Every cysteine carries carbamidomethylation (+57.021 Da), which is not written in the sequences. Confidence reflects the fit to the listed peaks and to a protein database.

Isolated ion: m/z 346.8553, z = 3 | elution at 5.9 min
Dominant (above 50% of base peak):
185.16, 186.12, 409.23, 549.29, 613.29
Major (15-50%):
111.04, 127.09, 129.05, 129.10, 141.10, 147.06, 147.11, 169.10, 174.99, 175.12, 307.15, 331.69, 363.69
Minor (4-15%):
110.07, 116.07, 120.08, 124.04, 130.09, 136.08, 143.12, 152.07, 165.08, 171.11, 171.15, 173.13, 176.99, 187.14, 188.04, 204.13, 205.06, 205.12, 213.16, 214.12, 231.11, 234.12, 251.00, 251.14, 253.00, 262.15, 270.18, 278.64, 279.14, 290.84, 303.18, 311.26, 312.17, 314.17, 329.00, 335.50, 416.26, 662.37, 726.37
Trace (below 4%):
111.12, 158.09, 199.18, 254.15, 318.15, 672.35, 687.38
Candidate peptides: {"NVVIGM[Oxidation]PHR": "very high"}
Monoisotopic mass: 1037.5440 Da | Mass error: +0.0 ppm | Intensity explained: 46% | Organism: Dictyostelium discoideum | Neutral mass: 1037.544 Da
Fragment annotation:
175.12	y1 +R
312.17	y2 +H
409.23	y3 +P
205.12	y3²⁺
278.64	y4²⁺ +M[Oxidation]
613.29	y5 +G
307.15	y5²⁺
726.37	y6 +I
363.69	y6²⁺
214.12	b2 +NV
158.09	y1-NH3
549.29	y5-CH4SO
662.37	y6-CH4SO
331.69	y6-CH4SO²⁺
186.12	a2
270.18	int VIG
318.15	int IGM[Oxidation]
110.07	H immonium

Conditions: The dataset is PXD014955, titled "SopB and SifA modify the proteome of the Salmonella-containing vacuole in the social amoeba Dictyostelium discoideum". The study covers Dictyostelium discoideum and Salmonella enterica subsp. enterica serovar Typhimurium str. 14028S. Sample conditions: fraction: gel slice 3. The proteins were cleaved with trypsin. Precursors were fragmented using HCD; instrument: Q Exactive.